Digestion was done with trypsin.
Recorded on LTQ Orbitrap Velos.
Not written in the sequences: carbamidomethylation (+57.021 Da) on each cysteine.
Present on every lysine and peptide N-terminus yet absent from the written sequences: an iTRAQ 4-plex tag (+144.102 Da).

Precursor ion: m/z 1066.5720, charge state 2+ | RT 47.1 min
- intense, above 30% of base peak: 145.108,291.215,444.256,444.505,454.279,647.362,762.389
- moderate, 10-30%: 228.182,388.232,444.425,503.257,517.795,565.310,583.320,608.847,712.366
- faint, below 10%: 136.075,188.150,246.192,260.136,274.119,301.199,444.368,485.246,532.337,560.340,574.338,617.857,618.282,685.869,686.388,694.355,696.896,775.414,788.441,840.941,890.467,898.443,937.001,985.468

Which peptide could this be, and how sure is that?
DKDDKISWEEYK [confident, 99%]

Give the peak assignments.
291.215 (y1) | 454.279 (y2) | 583.320 (y3) | 712.366 (y4) | 898.443 (y5) | 985.468 (y6) | 937.001 (y11(2+)) | 260.136 (b1) | 532.337 (b2) | 647.362 (b3) | 762.389 (b4) | 574.338 (b6(2+)) | 617.857 (b7(2+)) | 775.414 (b9(2+)) | 565.310 (y3-H2O) | 694.355 (y4-H2O) | 608.847 (b7-H2O(2+)) | 274.119 (internal SW) | 388.232 (internal KD) | 503.257 (internal KDD) | 136.075 (Y immonium) | 145.108 (intact tag)

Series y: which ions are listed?
y1, y2, y3, y4, y5, y6 and y11.